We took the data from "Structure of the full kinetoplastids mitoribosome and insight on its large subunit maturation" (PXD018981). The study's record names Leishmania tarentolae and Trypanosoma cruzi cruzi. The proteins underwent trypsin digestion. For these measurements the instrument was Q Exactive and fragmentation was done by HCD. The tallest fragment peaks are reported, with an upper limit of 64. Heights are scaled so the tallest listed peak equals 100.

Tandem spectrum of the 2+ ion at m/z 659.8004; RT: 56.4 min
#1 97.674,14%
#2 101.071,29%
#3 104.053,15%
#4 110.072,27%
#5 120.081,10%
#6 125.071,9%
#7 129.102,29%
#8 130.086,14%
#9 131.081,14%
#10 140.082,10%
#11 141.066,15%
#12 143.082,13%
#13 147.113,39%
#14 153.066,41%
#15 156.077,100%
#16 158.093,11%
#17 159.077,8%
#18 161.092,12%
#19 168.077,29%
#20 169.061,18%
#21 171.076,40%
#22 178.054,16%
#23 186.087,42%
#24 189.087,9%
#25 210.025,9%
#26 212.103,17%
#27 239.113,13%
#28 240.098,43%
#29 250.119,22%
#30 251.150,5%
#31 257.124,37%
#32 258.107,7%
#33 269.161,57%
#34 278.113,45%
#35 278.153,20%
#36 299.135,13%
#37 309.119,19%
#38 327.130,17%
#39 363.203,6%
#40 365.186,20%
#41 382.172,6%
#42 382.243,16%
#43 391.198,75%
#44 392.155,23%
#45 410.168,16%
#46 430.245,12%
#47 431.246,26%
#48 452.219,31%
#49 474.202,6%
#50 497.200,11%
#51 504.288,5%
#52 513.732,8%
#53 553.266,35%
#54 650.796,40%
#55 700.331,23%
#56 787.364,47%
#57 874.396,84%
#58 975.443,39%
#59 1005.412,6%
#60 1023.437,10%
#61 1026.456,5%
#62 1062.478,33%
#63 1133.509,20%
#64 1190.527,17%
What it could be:
1. QGASTSSFTSSMK (confident, 99%)
PTMs: none; Formula: C53H87N15O22S; Precursor error: -0.6 ppm; Share of listed intensity explained: 57%; Source protein: Uncharacterized protein (LtaPh_0304900, A0A640KCT2); Protein positions: 217-229; Species: Leishmania tarentolae
Peak assignments:
| m/z | ion |
|---|---|
| 101.071 | a1 |
| 104.053 | imm. M |
| 120.081 | imm. F |
| 129.102 | y1-H2O |
| 130.086 | y1-NH3 |
| 131.081 | internal AS-CO |
| 141.066 | internal AS-H2O |
| 147.113 | y1 |
| 158.093 | a2 |
| 159.077 | internal AS |
| 161.092 | internal ST-CO |
| 168.077 | b2-H2O |
| 169.061 | b2-NH3 |
| 171.076 | internal ST-H2O |
| 186.087 | b2 |
| 189.087 | internal ST |
| 239.113 | b3-H2O |
| 240.098 | b3-NH3 |
| 257.124 | b3 |
| 278.153 | y2 |
| 327.130 | b4-NH3 |
| 365.186 | y3 |
| 452.219 | y4 |
| 553.266 | y5 |
| 650.796 | parent-H2O^2 |
| 700.331 | y6 |
| 787.364 | y7 |
| 874.396 | y8 |
| 975.443 | y9 |
| 1023.437 | b11-H2O |
| 1062.478 | y10 |
| 1133.509 | y11 |
| 1190.527 | y12 |